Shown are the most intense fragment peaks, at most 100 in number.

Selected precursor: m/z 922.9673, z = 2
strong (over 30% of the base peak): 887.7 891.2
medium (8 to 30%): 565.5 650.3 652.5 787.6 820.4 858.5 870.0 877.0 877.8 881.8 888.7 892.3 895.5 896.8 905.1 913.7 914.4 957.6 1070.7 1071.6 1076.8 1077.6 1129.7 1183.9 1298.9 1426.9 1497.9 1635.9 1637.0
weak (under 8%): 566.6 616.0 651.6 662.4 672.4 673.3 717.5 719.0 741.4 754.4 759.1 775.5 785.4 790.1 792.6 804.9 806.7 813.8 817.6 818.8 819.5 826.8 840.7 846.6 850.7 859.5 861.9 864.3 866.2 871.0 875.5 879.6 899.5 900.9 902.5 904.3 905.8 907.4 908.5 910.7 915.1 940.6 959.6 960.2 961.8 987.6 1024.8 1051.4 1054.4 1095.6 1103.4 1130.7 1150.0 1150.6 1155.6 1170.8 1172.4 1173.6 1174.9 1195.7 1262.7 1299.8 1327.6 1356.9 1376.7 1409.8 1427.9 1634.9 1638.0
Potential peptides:
1) M[Oxidation]AEAGADILVAHMGLTTK 99%
Precursor mass error: +1.5 ppm
Intensity explained: 22%
Bonds covered: 9 of 17
Source protein: Phosphoenolpyruvate hydrolase family protein (B2M23_05605, A0AAC9QSX3)
Species: Eubacterium limosum
Neutral mass: 1843.920 Da
Residues the ladder does not order: M1-E3, G5-A6, M13-K18
Assigned peaks:
- 787.6: y7
- 858.5: y8
- 957.6: y9
- 1070.7: y10
- 1183.9: y11
- 1298.9: y12
- 1426.9: y14
- 1497.9: y15
- 662.4: b7
- 775.5: b8
- 987.6: b10
- 1195.7: b12
- 940.6: y9-NH3
- 1409.8: y14-NH3
- 959.6: a10
- 650.3: y6 or y12++
- 859.5: y8 isotope
- 1071.6: y10 isotope
- 1299.8: y12 isotope
- 1427.9: y14 isotope

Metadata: The origin of the sample is Eubacterium limosum. Experimental condition: strain: ATCC 8486; material: cells; medium: defined medium with 50 mM proline betaine; treatment: growth substrate proline betaine. The protease here was trypsin. What were the spectra measured on? Orbitrap Fusion. Fragment tolerance: 0.5 m/z.